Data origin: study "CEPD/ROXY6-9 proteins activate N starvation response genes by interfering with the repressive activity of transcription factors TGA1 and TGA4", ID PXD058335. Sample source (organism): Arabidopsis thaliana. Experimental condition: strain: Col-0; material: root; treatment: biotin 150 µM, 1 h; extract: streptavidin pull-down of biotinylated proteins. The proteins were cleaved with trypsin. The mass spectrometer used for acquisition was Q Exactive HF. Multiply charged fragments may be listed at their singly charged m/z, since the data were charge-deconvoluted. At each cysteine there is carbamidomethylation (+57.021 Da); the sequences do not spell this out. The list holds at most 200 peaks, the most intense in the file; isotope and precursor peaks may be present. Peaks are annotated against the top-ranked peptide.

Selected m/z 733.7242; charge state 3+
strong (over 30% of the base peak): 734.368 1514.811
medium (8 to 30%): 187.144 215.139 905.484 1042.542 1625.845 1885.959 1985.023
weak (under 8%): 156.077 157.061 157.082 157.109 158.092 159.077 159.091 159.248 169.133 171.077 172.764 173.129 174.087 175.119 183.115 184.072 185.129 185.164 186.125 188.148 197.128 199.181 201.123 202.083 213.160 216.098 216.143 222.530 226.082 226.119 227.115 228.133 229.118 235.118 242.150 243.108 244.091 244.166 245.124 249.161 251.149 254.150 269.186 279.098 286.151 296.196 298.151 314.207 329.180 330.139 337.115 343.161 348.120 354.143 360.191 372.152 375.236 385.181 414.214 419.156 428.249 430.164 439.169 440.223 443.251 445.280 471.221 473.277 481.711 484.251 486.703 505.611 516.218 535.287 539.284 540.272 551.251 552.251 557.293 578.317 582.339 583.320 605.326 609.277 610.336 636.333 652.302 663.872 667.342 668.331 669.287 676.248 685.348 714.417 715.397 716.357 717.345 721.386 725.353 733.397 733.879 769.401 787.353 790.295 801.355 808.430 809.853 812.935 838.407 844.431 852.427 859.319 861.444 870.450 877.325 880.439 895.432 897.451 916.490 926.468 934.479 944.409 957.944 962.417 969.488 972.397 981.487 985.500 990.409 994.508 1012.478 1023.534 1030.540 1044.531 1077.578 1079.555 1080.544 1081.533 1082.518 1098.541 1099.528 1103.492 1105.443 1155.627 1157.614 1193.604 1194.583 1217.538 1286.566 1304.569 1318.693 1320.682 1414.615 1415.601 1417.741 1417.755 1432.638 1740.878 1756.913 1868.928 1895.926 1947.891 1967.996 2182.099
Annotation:
175.119: y1+
808.430: y7+
905.484: y8+
1042.542: y9+
1155.627: y10+
578.317: y10++
1318.693: y11+
1417.755: y12+
1514.811: y13+
1756.913: y15+
1885.959: y16+
1985.023: y17+
215.139: b2+
314.207: b3+
443.251: b4+
557.293: b5+
685.348: b6+
1044.531: b9+
1157.614: b10+
157.109: y1-H2O+
158.092: y1-NH3+
286.151: y2-NH3+
1625.845: y14-NH3+
812.935: y14-H2O++
870.450: y15-NH3++
1868.928: y16-NH3+
934.479: y16-H2O++
1967.996: y17-NH3+
197.128: b2-H2O+
296.196: b3-H2O+
539.284: b5-H2O+
540.272: b5-NH3+
667.342: b6-H2O+
668.331: b6-NH3+
187.144: a2+
159.077: internal SA
185.129: internal AL
185.164: internal LV-CO
201.123: internal VE-CO
213.160: internal LV
216.098: internal EN-CO
226.082: internal EN-H2O
226.119: internal QP
229.118: internal VE
235.118: internal HP
243.108: internal NQ
244.091: internal EN
251.149: internal IH
343.161: internal VEN
354.143: internal ENQ-H2O
360.191: internal PVY
372.152: internal ENQ
414.214: internal YIH
471.221: internal VENQ
473.277: internal PVYI
610.336: internal PVYIH
188.148: a2+ M+1
216.143: b2+ M+1
Plausible peptides: {"TLVENQPVYIHPSSALFQR": "99%"}
PTMs: none; Precursor mass error: +1.1 ppm; Matched intensity: 51%; Backbone bonds with an ion: 12 of 18; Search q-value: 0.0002; Neutral mass: 2198.151 Da; Order not shown by the fragments: T1-L2, S13-Q18